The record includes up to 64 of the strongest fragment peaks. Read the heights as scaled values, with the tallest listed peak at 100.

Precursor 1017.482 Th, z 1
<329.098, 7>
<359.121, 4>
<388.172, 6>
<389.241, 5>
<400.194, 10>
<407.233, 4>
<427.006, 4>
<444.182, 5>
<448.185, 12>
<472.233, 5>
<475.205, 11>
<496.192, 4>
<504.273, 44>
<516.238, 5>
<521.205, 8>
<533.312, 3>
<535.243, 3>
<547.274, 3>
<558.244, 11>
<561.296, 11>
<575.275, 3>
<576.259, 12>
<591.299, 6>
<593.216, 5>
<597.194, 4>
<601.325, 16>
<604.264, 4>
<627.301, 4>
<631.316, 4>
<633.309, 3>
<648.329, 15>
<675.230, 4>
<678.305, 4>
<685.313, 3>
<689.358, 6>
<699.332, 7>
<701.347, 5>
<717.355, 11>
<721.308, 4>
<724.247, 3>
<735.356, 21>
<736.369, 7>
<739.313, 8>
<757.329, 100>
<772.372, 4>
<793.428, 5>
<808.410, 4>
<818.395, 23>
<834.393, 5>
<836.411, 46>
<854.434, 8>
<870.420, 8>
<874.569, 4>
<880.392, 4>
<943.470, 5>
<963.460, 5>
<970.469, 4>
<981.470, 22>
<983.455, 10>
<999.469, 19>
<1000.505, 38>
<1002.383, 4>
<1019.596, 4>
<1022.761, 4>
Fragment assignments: y7 (757.33), y8 (870.42), b3 (389.24), b4 (504.27), b5 (561.30), b6 (648.33), b7 (735.36), b8 (836.41), y5-H2O (496.19), y7-H2O (739.31), b6-NH3 (631.32), b7-H2O (717.36), b8-H2O (818.40), a8 (808.41), precursor-H2O (999.47), int(KDGS) (388.17), b7 13C (736.37)
Proposed sequence: FIKDGSSTY
Confidence in the match: 99%
Alternatives: none in contention
Molecular formula: C46H68N10O16
Calculated mass: 1016.4815 Da
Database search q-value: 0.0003

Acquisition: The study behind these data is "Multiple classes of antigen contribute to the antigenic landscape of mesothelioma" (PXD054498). The sample derives from Homo sapiens. The peptides under study were measured in the absence of a protease digestion step. The peptides were measured on Bruker Daltonics timsTOF series.